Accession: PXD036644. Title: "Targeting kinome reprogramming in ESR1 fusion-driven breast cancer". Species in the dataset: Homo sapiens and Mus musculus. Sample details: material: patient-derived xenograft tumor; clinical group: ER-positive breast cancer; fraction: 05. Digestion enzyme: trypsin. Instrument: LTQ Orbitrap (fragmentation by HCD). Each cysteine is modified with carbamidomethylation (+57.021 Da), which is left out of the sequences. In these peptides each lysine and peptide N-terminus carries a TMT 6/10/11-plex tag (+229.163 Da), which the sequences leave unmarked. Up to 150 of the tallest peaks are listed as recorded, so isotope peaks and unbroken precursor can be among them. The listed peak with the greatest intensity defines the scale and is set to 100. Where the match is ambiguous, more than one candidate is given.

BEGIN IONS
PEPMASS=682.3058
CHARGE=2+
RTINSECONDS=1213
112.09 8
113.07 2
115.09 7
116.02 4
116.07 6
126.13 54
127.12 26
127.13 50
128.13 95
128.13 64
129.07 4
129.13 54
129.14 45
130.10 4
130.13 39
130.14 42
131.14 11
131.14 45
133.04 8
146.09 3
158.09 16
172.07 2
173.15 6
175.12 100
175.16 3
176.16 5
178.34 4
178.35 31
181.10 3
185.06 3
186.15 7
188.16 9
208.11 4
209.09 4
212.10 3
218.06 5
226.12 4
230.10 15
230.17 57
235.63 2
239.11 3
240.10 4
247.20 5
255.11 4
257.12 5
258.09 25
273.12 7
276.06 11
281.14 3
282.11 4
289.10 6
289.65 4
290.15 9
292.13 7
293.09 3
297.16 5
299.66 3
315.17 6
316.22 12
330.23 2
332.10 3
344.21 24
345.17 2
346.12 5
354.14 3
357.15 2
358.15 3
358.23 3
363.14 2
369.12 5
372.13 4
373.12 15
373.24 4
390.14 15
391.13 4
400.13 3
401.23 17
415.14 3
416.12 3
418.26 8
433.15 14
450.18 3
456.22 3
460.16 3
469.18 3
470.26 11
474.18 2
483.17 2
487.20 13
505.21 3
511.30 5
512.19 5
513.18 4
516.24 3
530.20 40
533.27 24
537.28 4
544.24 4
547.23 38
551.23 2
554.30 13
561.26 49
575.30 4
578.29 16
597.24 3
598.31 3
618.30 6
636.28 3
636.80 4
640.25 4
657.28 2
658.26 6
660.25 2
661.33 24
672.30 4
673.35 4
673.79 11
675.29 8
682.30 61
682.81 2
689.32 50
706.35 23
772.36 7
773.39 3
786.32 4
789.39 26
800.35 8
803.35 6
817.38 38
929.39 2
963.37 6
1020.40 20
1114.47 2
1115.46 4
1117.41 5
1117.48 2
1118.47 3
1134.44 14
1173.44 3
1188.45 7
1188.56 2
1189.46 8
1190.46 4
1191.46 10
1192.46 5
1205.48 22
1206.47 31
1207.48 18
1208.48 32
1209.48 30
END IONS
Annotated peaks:
y1 +R: 175.12
y2 +D: 290.15
y3 +C: 450.18
y4 +P: 547.23
y5 +Q: 675.29
y6 +Q: 803.35
y7 +C: 963.37
y8 +G: 1020.40
b1 +N: 344.21
b2 +G: 401.23
b3 +C: 561.26
b4 +Q: 689.32
b5 +Q: 817.38
y1-NH3: 158.09
y2-NH3: 273.12
y3-NH3: 433.15
y4-NH3: 530.20
y5-H2O: 657.28
y5-NH3: 658.26
y6-NH3: 786.32
b3-NH3: 544.24
b4-NH3: 672.30
b5-NH3: 800.35
a1: 316.22
a2: 373.24
a3: 533.27
a4: 661.33
a5: 789.39
parent-NH3^2: 673.79
parent^2: 682.30
internal-GC: 218.06
internal-QP: 226.12
internal-PC-CO: 230.10
internal-QQ: 257.12
internal-PC: 258.09
internal-CD: 276.06
internal-CQ: 289.10
internal-GCQ: 346.12
internal-PCD: 373.12
internal-GCQQ: 474.18
imm R-NH3: 112.09
imm C(cam): 133.04
whole tag: 230.17
tag reporter: 126.13
tag reporter: 127.12
tag reporter: 127.13
tag reporter: 128.13
tag reporter: 128.13
tag reporter: 129.13
tag reporter: 129.14
tag reporter: 130.13
tag reporter: 130.14
tag reporter: 131.14
tag reporter: 131.14
parent^2 M+1: 682.81
First choice: NGCQQPCDR [99%]
PTMs: only the fixed ones
Elemental formula: C49[13C]4H87N18[15N]O19S2
Intensity explained: 69%
Backbone bonds with an ion: 8 of 8
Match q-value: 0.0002
Residues whose order the peaks leave open: none